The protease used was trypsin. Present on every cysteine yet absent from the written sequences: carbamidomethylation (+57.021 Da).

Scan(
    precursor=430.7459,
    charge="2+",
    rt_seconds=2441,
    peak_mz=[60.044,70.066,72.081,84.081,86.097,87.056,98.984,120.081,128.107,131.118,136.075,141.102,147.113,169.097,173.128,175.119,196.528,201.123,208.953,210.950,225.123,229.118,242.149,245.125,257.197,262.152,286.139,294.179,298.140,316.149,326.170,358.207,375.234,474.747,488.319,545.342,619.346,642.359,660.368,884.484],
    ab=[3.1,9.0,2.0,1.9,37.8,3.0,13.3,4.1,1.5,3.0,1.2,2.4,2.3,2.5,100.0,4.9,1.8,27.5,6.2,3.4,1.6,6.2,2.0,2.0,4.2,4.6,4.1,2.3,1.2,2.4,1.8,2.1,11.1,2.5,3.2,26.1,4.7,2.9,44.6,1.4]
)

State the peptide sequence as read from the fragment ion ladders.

For precursor m/z 430.7459 and charge 2+: neutral mass 859.477 Da.

Reading the y ions from the C-terminus, with water plus a proton (19.018) as the start:
y1 175.119: +156.101 = R
y2 262.152: +87.033 = S
y3 375.234: +113.082 = L/I
y4 488.319: +113.085 = L/I
y5 545.342: +57.023 = G
y6 660.368: +115.026 = D
The gap from the last y ion to the whole peptide (MH+) is 200.12, which corresponds to a gap that could be L/I + S, or T + V

b ions read from the N-terminal end; the starting point is a proton (1.007):
b2 201.123: +200.116 = a gap that could be L/I + S, or T + V
b3 316.149: +115.026 = D

Sequence with mass gaps: [200.116]DGLLSR. Each L may be isoleucine.

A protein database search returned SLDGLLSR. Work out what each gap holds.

200.116 = SL (calculated 200.116)
Its calculated mass is 859.476 Da, and the precursor gives 859.477.

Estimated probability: 0.99
Fragment ions:
175.119	y1
262.152	y2
375.234	y3
488.319	y4
545.342	y5
660.368	y6
201.123	b2
316.149	b3
245.125	y2-NH3
358.207	y3-NH3
642.359	y6-H2O
298.140	b3-H2O
60.044	a1
173.128	a2
229.118	internal LD
286.139	internal LDG
86.097	imm L/I